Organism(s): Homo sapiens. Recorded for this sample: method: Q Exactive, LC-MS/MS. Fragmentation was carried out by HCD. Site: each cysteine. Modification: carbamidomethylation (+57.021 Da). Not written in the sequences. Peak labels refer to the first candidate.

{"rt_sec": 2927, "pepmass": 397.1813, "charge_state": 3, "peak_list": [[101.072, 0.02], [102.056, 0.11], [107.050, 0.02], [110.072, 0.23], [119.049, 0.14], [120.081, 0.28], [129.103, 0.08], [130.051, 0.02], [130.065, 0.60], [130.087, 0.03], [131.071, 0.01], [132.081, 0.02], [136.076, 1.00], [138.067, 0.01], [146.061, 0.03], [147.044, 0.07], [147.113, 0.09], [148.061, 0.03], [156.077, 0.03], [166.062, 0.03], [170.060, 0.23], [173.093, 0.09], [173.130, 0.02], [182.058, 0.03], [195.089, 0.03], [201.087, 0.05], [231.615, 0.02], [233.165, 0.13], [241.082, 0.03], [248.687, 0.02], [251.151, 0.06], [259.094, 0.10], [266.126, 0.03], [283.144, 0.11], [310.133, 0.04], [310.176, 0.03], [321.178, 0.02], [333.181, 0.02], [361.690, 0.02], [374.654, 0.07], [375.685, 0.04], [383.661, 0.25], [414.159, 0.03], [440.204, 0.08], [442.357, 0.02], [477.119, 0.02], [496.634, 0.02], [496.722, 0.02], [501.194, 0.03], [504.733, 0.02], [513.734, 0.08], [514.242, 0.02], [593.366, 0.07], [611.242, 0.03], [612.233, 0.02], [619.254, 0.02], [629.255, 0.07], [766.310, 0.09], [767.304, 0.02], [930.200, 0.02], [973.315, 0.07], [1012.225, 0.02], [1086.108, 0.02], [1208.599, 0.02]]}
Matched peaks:
imm(Q): 101.07
imm(E): 102.06
imm(H): 110.07
imm(F): 120.08
y_1-H2O: 130.05
imm(Y): 136.08
y_1: 148.06
internal LH: 251.15
y_2-H2O: 259.09
internal HQ: 266.13
a_2: 283.14
y_6-H2O++: 374.65
y_6++: 383.66
y_3: 414.16
y_7++: 440.20
y_4: 501.19
y_8-H2O++: 504.73
y_8++: 513.73
y_5-H2O: 611.24
y_5-NH3: 612.23
y_5: 629.26
y_6: 766.31
Hits:
1. YFLHQSHEE	almost certain
Chemical formula: C54H72N14O17
Calculated mass: 1188.5200 Da
Mass error: +1.7 ppm
Matched intensity: 55%
Backbone bonds with an ion: 7 of 8
Protein match: Ferritin heavy chain (FTH1, P02794)
Residues: 55-63
Organism: Homo sapiens
Residues the ladder does not order: H7-E8